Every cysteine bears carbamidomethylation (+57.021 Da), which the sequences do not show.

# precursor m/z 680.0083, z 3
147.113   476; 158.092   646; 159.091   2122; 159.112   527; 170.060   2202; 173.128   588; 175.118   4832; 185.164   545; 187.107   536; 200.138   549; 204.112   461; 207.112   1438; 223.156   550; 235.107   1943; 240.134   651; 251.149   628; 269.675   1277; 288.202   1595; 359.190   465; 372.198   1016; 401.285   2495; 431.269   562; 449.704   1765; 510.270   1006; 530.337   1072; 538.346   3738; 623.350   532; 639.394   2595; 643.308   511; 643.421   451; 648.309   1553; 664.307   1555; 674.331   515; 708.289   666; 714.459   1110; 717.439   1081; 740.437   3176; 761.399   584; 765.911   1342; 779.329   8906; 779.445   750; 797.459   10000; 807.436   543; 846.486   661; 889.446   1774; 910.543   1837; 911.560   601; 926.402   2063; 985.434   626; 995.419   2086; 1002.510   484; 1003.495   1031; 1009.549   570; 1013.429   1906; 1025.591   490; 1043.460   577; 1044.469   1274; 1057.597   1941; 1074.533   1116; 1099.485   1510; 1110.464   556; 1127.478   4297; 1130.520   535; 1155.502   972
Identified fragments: 175.118 y1 +R, 288.202 y2 +L, 401.285 y3 +L, 538.346 y4 +H, 269.675 y4^2+, 639.394 y5 +T, 740.437 y6 +T, 797.459 y7 +G, 910.543 y8 +L, 372.198 b4, 664.307 b6 +YE, 779.329 b7 +D, 926.402 b8 +F, 1013.429 b9 +S, 1127.478 b10 +N, 158.092 y1-NH3, 779.445 y7-H2O, 995.419 b9-H2O, 985.434 a9, 207.112 internal FS-CO, 223.156 internal HL-CO, 235.107 internal FS, 251.149 internal HL
Proposed sequence: AGSRYEDFSNLGTTHLLR selected as M+1 [0.90]
Modified residues: none
Monoisotopic mass: 2036.0076 Da
Cleavages seen: 13 of 17
Protein: Cytochrome b-c1 complex subunit 2, mitochondrial (UQCRC2, P22695)
Protein positions: 67-84
Organism: Homo sapiens
Precursor neutral mass: 2037.003 Da (M+1 peak)
Order not fixed by the main ion series: A1-R4, Y5-E6

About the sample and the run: The sample is from Homo sapiens. Experimental condition: material: colon mucosa biopsy; clinical group: rheumatoid arthritis, gastrointestinal healthy; method: label-free LC-MS/MS, Q Exactive Plus, positive DDA. The protein sample was treated with trypsin for digestion. The fragmentation method was HCD.